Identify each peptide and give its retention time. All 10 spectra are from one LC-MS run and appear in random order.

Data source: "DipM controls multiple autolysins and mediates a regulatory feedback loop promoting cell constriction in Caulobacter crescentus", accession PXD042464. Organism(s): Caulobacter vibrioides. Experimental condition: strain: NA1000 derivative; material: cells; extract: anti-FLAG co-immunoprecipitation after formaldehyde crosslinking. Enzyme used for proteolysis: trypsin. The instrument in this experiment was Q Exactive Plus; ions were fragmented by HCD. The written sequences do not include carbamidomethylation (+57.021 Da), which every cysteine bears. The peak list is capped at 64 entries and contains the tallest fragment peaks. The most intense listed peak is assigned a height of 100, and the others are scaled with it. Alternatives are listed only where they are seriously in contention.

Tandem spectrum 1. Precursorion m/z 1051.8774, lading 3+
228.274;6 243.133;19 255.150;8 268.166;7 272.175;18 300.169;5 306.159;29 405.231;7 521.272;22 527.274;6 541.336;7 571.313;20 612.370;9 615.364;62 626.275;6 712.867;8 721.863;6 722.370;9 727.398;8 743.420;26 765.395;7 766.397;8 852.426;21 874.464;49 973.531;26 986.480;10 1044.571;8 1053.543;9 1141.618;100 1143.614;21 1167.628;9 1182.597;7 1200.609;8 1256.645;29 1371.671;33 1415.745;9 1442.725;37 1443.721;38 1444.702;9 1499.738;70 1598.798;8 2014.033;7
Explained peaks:
| m/z | ion |
|---|---|
| 1141.618 | y10+ |
| 1499.738 | y14+ |
| 615.364 | y5+ |
| 874.464 | y7+ |
| 1443.721 | b14+ M+1 |
| 1442.725 | b14+ |
| 1371.671 | y12+ |
| 306.159 | y2+ |
| 1256.645 | y11+ |
| 743.420 | y6+ |
| 973.531 | y8+ |
| 571.313 | y10++ |
| 243.133 | int LE |
| 986.480 | b10+ |
| 612.370 | b6+ |
| 722.370 | b14++ M+1 |
| 727.398 | b7+ |
| 1598.798 | y15+ |
| 1200.609 | b12+ |
| 712.867 | b14-H2O++ |
| 1044.571 | y9+ |
| 268.166 | int PAV |
| 405.231 | y3+ |
| 541.336 | b5+ |
| 1182.597 | b12-H2O+ |
| 721.863 | b14++ |
Putative IDs: {"IDKALADSGDLTLELVGADDPAVMQPLVMR": "very high, 99%"}
Elution time: 70.7 minutes

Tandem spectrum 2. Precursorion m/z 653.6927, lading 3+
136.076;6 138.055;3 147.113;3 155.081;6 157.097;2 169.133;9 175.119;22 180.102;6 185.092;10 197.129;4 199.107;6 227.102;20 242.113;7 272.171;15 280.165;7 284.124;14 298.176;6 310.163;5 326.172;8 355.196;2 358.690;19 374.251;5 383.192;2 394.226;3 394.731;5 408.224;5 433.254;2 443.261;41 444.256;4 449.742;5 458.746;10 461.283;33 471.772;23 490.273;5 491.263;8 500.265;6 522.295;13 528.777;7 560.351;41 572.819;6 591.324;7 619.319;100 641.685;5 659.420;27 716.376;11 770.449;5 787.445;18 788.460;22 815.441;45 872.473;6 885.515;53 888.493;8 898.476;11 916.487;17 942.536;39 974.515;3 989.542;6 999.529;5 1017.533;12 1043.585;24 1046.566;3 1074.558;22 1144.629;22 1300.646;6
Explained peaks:
| m/z | ion |
|---|---|
| 619.319 | b5+ |
| 885.515 | y8+ |
| 815.441 | b7+ |
| 560.351 | y5+ |
| 443.261 | y8++ |
| 942.536 | y9+ |
| 461.283 | y4+ |
| 659.420 | y6+ |
| 1043.585 | y10+ |
| 471.772 | y9++ |
| 788.460 | y7+ |
| 1144.629 | y11+ |
| 175.119 | y1+ |
| 1074.558 | b10+ |
| 227.102 | int EP |
| 358.690 | b6++ |
| 787.445 | a7+ |
| 916.487 | b8+ |
| 284.124 | int GEP |
| 522.295 | y10++ |
| 1017.533 | b9+ |
| 716.376 | b6+ |
| 898.476 | b8-H2O+ |
| 458.746 | b8++ |
| 169.133 | int PV-CO |
| 326.172 | int EPV |
| 888.493 | a8+ |
| 528.777 | b10-H2O++ |
| 280.165 | int PVT-H2O |
| 591.324 | a5+ |
| 500.265 | b9-H2O++ |
| 989.542 | a9+ |
| 155.081 | int GP |
| 298.176 | int PVT |
| 199.107 | int EP-CO |
| 572.819 | y11++ |
| 136.076 | Y immonium |
| 1300.646 | b12+ |
| 770.449 | y7-H2O+ |
| 490.273 | b4+ |
| 374.251 | y3+ |
| 310.163 | b5++ |
| 999.529 | b9-H2O+ |
| 449.742 | b8-H2O++ |
| 408.224 | b7++ |
| 394.731 | y7++ |
| 444.256 | y4-NH3+ |
| 197.129 | int PV |
| 1046.566 | a10+ |
| 433.254 | b3+ |
| 383.192 | int GEPV |
Putative IDs: {"RLYGEPVTTGPEVVSAKR": "very high, 99%"}
Elution time: 23.4 minutes

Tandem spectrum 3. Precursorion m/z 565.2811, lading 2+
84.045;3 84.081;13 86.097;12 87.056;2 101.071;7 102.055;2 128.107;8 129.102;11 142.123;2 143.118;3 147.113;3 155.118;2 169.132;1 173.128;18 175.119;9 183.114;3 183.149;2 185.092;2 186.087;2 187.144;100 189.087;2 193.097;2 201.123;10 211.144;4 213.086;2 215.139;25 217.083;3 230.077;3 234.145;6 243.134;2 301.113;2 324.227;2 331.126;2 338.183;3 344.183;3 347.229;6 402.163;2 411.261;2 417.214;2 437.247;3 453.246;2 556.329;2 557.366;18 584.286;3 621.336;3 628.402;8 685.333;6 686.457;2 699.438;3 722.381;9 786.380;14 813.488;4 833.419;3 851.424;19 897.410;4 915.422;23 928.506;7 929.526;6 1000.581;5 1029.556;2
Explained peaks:
| m/z | ion |
|---|---|
| 187.144 | a2+ |
| 215.139 | b2+ |
| 915.422 | y7+ |
| 851.424 | y7-CH4SO+ |
| 786.380 | y6+ |
| 86.097 | L/I immonium |
| 722.381 | y6-CH4SO+ |
| 175.119 | y1+ |
| 685.333 | y5+ |
| 897.410 | y7-H2O+ |
| 584.286 | y4+ |
| 621.336 | y5-CH4SO+ |
| 437.247 | y3+ |
| 84.045 | E-H2O immonium |
| 344.183 | b3+ |
| 338.183 | y2+ |
| 102.055 | E immonium |
| 243.134 | int LE |
Putative IDs: {"TLETTM(ox)VYR": "very high, 99%"}
Looks chimeric with: VTDNAAPLLSK [z=2] - y1+ 147.113, b2+ 201.123, y2+ 234.145, y3+ 347.229, y5+ 557.366, y6+ 628.402, y7+ 699.438, y8+ 813.488, y9+ 928.506, y10+ 1029.556
Elution time: 25.3 minutes

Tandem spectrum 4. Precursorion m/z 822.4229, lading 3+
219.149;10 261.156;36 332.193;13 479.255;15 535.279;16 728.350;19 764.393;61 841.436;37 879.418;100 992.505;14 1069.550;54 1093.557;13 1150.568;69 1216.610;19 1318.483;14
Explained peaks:
| m/z | ion |
|---|---|
| 879.418 | y9+ |
| 1150.568 | y12+ |
| 764.393 | y8+ |
| 1069.550 | b10+ |
| 841.436 | b8+ |
| 261.156 | y3+ |
| 1216.610 | b11+ |
| 728.350 | b7+ |
| 535.279 | b10++ |
| 479.255 | y5+ |
| 992.505 | y10+ |
| 332.193 | y4+ |
| 1093.557 | y11+ |
Putative IDs: {"AKDGDQLLIDFVGTIDGVEFAGGK": "very high, 99%"}
Elution time: 77.2 minutes

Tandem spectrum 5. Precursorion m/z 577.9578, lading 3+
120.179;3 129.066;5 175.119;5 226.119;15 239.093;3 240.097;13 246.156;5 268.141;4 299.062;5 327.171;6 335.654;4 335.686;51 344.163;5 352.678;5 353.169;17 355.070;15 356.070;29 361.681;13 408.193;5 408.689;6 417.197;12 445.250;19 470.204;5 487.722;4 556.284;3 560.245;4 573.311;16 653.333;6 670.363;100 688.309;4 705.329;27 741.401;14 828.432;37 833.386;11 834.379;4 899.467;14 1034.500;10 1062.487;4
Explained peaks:
| m/z | ion |
|---|---|
| 670.363 | y6+ |
| 335.686 | y6++ |
| 828.432 | y8+ |
| 705.329 | b5+ |
| 445.250 | y4+ |
| 353.169 | b5++ |
| 573.311 | y5+ |
| 226.119 | int PQ |
| 741.401 | y7+ |
| 899.467 | y9+ |
| 417.197 | b6++ |
| 833.386 | b6+ |
| 1034.500 | a9+ |
| 327.171 | y6-NH3++ |
| 653.333 | y6-NH3+ |
| 408.689 | b6-NH3++ |
| 408.193 | b6-H2O++ |
| 175.119 | y1+ |
| 344.163 | b5-H2O++ |
| 246.156 | y2+ |
| 560.245 | b4-NH3+ |
| 268.141 | b2-NH3+ |
| 1062.487 | b9+ |
| 688.309 | b5-NH3+ |
| 487.722 | b8-NH3++ |
| 556.284 | y5-NH3+ |
Putative IDs: {"QRYEQQASAPQAQAR": "very high, 99%"}
Elution time: 11.3 minutes

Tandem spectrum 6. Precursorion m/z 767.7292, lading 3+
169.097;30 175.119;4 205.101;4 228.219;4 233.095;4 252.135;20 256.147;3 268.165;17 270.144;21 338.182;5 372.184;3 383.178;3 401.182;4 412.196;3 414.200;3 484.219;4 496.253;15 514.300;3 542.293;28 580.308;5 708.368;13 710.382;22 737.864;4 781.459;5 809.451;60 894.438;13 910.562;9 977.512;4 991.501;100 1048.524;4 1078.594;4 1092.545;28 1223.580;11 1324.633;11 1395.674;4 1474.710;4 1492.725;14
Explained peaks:
| m/z | ion |
|---|---|
| 991.501 | y7+ |
| 809.451 | b8+ |
| 169.097 | int PA |
| 1092.545 | y8+ |
| 542.293 | b5+ |
| 710.382 | b7+ |
| 270.144 | int PAT |
| 252.135 | int PAT-H2O |
| 268.165 | int GIP |
| 496.253 | y7++ |
| 1492.725 | y12+ |
| 894.438 | y6+ |
| 708.368 | y5+ |
| 1223.580 | y9+ |
| 1324.633 | y10+ |
| 781.459 | a8+ |
| 580.308 | y4+ |
| 338.182 | y2+ |
| 401.182 | int PATM |
| 1395.674 | y11+ |
| 175.119 | y1+ |
| 1474.710 | y12-H2O+ |
| 233.095 | int TM |
| 737.864 | y12-H2O++ |
| 1078.594 | b11+ |
| 205.101 | int TM-CO |
| 412.196 | int PWQ |
| 372.184 | b3+ |
| 414.200 | int QDGI |
| 514.300 | a5+ |
Putative IDs: {"KQDGIPAVPATMTPWQEIYR": "very high, 99%"}
Elution time: 55.6 minutes

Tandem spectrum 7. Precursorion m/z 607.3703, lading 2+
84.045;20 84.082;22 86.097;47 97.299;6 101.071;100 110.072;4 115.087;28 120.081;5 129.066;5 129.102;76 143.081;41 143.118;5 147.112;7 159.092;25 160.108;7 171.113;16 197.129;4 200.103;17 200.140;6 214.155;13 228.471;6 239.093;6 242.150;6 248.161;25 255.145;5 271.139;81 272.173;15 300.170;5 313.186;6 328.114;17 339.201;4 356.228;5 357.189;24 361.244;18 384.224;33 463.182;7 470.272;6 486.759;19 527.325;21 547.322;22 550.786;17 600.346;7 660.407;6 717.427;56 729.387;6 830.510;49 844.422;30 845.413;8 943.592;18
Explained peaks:
| m/z | ion |
|---|---|
| 101.071 | Q immonium |
| 271.139 | b3+ |
| 129.102 | y1-H2O+ |
| 717.427 | y6+ |
| 830.510 | y7+ |
| 86.097 | L/I immonium |
| 143.081 | b2+ |
| 384.224 | b4+ |
| 115.087 | a2+ |
| 159.092 | W immonium |
| 248.161 | y2+ |
| 357.189 | int GIW |
| 547.322 | y4+ |
| 84.082 | K-NH3 immonium |
| 527.325 | y9-H2O++ |
| 84.045 | Q-NH3 immonium |
| 943.592 | y8+ |
| 361.244 | y3+ |
| 200.103 | int AQ |
| 171.113 | int IG |
| 272.173 | int IW-CO |
| 214.155 | int QL-CO |
| 147.112 | y1+ |
| 313.186 | int AQL |
| 470.272 | int IGIW |
| 242.150 | int QL |
| 660.407 | y5+ |
| 356.228 | a4+ |
| 143.118 | int IG-CO |
| 300.170 | int IW |
Putative IDs: {"AAQLIGIWLTK": "very high, 99%"}
Elution time: 59.6 minutes

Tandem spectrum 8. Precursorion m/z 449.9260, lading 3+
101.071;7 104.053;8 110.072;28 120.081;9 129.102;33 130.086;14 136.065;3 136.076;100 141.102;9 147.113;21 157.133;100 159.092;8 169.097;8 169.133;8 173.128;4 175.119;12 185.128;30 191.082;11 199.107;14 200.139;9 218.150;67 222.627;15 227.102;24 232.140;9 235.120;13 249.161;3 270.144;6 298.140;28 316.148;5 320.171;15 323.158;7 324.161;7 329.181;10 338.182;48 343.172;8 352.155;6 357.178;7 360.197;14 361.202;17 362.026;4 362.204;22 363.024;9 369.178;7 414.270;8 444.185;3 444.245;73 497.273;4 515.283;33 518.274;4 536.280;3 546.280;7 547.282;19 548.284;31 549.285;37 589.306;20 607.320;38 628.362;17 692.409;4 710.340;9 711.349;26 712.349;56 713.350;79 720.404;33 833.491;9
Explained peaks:
| m/z | ion |
|---|---|
| 444.245 | y4+ |
| 218.150 | y2+ |
| 338.182 | b3+ |
| 607.320 | b6+ |
| 515.283 | y5+ |
| 720.404 | b7+ |
| 129.102 | y1-H2O+ |
| 298.140 | int APE |
| 110.072 | H immonium |
| 147.113 | y1+ |
| 589.306 | b6-H2O+ |
| 628.362 | y6+ |
| 222.627 | y4++ |
| 320.171 | b3-H2O+ |
| 130.086 | y1-NH3+ |
| 329.181 | y3-H2O+ |
| 200.139 | y2-H2O+ |
| 833.491 | b8+ |
| 369.178 | int APEA |
| 270.144 | int PTA |
| 692.409 | a7+ |
| 518.274 | b5-H2O+ |
| 173.128 | a2+ |
| 497.273 | y5-H2O+ |
| 536.280 | b5+ |
Putative IDs: {"SIHPTAIIAPEAK": "very high, 99%"}
Elution time: 26.9 minutes

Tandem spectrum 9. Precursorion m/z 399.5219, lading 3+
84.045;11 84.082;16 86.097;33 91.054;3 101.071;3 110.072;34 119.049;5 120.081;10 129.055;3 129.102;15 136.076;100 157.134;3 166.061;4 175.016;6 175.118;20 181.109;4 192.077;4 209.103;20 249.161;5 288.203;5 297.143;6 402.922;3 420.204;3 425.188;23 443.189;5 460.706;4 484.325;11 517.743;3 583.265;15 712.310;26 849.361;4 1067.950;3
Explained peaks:
| m/z | ion |
|---|---|
| 136.076 | Y immonium |
| 110.072 | H immonium |
| 86.097 | L/I immonium |
| 712.310 | y5+ |
| 425.188 | y6++ |
| 209.103 | int AH |
| 175.118 | y1+ |
| 583.265 | y4+ |
| 84.045 | E-H2O immonium |
| 249.161 | a2+ |
| 181.109 | int AH-CO |
| 460.706 | y7++ |
| 849.361 | y6+ |
| 420.204 | y3+ |
Putative IDs: {"YLAHEYMNR": "very high, 99%"}
Elution time: 15.8 minutes

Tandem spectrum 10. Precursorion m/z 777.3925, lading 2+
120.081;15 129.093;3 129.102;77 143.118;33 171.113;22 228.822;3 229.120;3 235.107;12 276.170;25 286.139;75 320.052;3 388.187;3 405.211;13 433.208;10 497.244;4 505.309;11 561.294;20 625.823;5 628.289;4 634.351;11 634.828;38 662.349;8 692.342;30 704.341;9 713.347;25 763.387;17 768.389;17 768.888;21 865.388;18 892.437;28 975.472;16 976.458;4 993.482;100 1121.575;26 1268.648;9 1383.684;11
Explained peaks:
| m/z | ion |
|---|---|
| 993.482 | y8+ |
| 129.102 | y1-H2O+ |
| 286.139 | b3+ |
| 634.828 | y10++ |
| 143.118 | a2+ |
| 692.342 | y11++ |
| 892.437 | y7+ |
| 1121.575 | y9+ |
| 276.170 | int FK |
| 171.113 | b2+ |
| 768.888 | prec-H2O++ M+1 |
| 768.389 | prec-H2O++ |
| 763.387 | y6+ |
| 975.472 | y8-H2O+ |
| 120.081 | F immonium |
| 405.211 | a4+ |
| 634.351 | y5+ |
| 1383.684 | y11+ |
| 505.309 | y4+ |
| 433.208 | b4+ |
| 1268.648 | y10+ |
| 704.341 | b12++ |
| 662.349 | b6+ |
| 625.823 | y10-H2O++ |
| 976.458 | y8-NH3+ |
| 497.244 | y8++ |
| 229.120 | int ID |
Putative IDs: {"GIDFKTEEETTRK": "very high, 99%"}
Elution time: 16.5 minutes